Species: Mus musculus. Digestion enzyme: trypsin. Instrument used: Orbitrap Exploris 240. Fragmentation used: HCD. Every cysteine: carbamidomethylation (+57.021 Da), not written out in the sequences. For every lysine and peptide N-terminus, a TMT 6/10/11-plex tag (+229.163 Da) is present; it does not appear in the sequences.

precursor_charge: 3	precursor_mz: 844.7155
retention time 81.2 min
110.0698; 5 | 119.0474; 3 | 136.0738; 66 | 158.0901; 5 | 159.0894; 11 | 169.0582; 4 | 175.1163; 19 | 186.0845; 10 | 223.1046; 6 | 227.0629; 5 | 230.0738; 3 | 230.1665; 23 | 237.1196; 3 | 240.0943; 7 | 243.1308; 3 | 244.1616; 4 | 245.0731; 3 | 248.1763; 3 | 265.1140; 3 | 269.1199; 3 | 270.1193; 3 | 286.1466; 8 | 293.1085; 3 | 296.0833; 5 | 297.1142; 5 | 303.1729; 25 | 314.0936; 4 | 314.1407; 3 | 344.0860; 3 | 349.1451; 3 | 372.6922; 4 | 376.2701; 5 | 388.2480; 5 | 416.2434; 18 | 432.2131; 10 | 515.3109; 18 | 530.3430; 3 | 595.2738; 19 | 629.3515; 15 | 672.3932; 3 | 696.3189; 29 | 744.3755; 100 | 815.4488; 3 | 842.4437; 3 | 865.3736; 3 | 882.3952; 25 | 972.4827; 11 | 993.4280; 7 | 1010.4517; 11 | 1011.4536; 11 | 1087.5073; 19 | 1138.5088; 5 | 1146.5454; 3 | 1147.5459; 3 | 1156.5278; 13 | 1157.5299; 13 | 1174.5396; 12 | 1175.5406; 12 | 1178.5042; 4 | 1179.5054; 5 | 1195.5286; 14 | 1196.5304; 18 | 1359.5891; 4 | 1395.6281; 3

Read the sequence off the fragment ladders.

Neutral precursor mass: 2531.125 Da, from m/z 844.7155 at charge 3+.

y series, C-terminal residue first, counted from water plus a proton (19.018):
y1 175.1163: +156.0985 = R
y2 303.1729: +128.0566 = Q
y3 432.2131: +129.0402 = E
y4 595.2738: +163.0607 = Y
y5 696.3189: +101.0451 = T
y6 882.3952: +186.0763 = W
y7 1010.4517: +128.0565 = Q
y8 1138.5088: +128.0571 = Q
y9 1195.5286: +57.0198 = G
The whole peptide (MH+) lies 1336.60 above the last y ion, matching a gap (residues unknown)

The b ions, taken from the N-terminus, build up from a proton (1.007):
b1 416.2434: +415.2361 = W with the terminal +229.16
b2 515.3109: +99.0675 = V
b3 629.3515: +114.0406 = N
b4 744.3755: +115.0240 = D
b6 972.4827: +228.1072 = tentatively D + L/I, or E + V, or M + P, order unknown
b7 1087.5073: +115.0246 = D
b8 1174.5396: +87.0323 = S

Between the cleavages of b 1174.5396 and y 1195.5286, by the precursor mass: 163.07 = Y

These steps get as far as WVND[gap 228.1072]DSYGQQWTYEQR, leaving the gaps open.

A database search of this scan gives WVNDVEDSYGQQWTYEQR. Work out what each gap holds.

The gap of 228.1072 is VE, calculated 228.111.
Whole peptide: calculated 2531.156 Da, measured 2531.125.

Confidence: 99%
Assignments: Y immonium at 136.0738; y_1-NH3 at 158.0901; W immonium at 159.0894; y_1 at 175.1163; internal-GQ at 186.0845; internal-ED-H2O at 227.0629; internal-ND at 230.0738; whole tag at 230.1665; internal-TY-CO at 237.1196; internal-ED at 245.0731; internal-TY at 265.1140; y_2-NH3 at 286.1466; internal-YE at 293.1085; y_2 at 303.1729; internal-GQQ at 314.1407; internal-YGQ at 349.1451; a_1 at 388.2480; b_1 at 416.2434; y_3 at 432.2131; b_2 at 515.3109; y_4 at 595.2738; b_3 at 629.3515; y_5 at 696.3189; b_4 at 744.3755; y_6-NH3 at 865.3736; y_6 at 882.3952; b_6 at 972.4827; y_7-NH3 at 993.4280; y_7 at 1010.4517; y_7 iso1 at 1011.4536; b_7 at 1087.5073; y_8 at 1138.5088; a_8 at 1146.5454; a_8 iso1 at 1147.5459; b_8-H2O at 1156.5278; b_8-H2O iso1 at 1157.5299; b_8 at 1174.5396; b_8 iso1 at 1175.5406; y_9-NH3 at 1178.5042; y_9-NH3 iso1 at 1179.5054; y_9 at 1195.5286; y_9 iso1 at 1196.5304